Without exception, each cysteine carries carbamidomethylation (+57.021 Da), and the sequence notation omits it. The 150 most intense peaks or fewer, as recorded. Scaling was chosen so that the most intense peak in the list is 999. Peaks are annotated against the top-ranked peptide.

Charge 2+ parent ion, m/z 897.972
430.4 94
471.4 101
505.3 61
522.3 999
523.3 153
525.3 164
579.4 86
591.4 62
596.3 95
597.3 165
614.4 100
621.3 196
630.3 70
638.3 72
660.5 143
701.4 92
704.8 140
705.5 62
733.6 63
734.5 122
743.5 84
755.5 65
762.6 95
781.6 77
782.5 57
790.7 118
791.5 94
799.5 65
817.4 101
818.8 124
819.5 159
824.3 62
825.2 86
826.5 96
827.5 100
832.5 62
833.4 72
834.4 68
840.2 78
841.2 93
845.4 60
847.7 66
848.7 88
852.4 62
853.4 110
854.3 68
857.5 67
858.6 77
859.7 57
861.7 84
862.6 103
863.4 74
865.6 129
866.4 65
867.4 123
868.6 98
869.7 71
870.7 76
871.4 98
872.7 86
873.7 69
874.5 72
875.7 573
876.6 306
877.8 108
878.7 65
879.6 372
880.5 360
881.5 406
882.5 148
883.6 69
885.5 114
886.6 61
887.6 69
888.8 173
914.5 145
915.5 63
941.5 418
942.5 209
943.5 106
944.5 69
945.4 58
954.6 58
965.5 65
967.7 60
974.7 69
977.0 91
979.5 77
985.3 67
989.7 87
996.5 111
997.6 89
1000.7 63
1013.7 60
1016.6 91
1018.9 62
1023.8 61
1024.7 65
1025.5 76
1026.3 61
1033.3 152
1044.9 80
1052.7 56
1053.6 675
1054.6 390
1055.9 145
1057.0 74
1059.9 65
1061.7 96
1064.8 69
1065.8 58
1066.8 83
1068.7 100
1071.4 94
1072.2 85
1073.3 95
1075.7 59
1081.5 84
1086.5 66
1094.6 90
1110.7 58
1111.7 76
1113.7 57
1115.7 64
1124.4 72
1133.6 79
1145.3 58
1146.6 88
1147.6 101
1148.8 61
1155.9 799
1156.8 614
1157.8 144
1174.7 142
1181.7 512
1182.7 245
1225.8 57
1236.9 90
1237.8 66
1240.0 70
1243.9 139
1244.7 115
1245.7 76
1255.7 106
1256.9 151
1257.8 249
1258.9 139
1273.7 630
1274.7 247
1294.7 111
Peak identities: y4 = 522.3, y5 +V = 621.3, y6 +L = 734.5, y7 +F = 881.5, y8 +D = 996.5, y9 +G = 1053.6, y10 +K = 1181.7, y11 +I = 1294.7, y13²⁺ +DN = 762.6, b6 = 614.4, b8 +KG = 799.5, b9 +D = 914.5, b11 +FL = 1174.7, b12 +V = 1273.7, y4-NH3 = 505.3, b6-H2O = 596.3, b6-NH3 = 597.3, b12-H2O = 1255.7, y4 iso1 = 523.3, y7 iso1 = 882.5, b9 iso1 = 915.5, y8 iso1 = 997.6, y9 iso1 = 1054.6, y10 iso1 = 1182.7, b12 iso1 = 1274.7
Plausible peptides:
* GTLDNIKGDFLVPSYR (near certain)
PTMs: none; Theoretical neutral mass: 1793.9312 Da; Explained intensity: 31%; From protein: Uncharacterized protein (CHLRE_09g396213v5, A8J0E4); Protein positions: 183-198; Measured neutral mass: 1793.929 Da

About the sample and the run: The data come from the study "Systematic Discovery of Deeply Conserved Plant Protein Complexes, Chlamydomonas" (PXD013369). The sample is from Chlamydomonas reinhardtii. The sample: run type: fraction series; material: whole cells; fraction: 50. Digestion enzyme: trypsin. The spectra were recorded with CID fragmentation. The fragment scans are low resolution (about ±0.5 m/z).